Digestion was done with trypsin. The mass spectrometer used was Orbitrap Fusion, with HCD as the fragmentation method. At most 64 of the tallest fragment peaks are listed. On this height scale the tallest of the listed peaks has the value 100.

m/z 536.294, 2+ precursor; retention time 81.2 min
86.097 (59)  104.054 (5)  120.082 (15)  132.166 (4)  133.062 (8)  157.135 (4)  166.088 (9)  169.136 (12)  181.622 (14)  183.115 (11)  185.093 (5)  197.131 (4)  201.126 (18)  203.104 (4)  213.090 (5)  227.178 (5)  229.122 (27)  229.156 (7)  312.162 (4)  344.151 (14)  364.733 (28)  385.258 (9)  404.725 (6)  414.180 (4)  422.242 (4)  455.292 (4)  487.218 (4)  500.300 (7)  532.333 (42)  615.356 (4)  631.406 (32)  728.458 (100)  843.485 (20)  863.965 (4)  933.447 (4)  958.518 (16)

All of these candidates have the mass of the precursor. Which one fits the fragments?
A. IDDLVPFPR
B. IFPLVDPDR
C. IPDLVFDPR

Option A.

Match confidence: high, 95%
Peak annotations:
ion	m/z
y6	728.458
y6++	364.733
y7	843.485
y7++	422.242
y8	958.518
b2	229.122
b3	344.151
a2	201.126
int. VP-CO	169.136
int. VP	197.131
imm. L/I	86.097
imm. F	120.082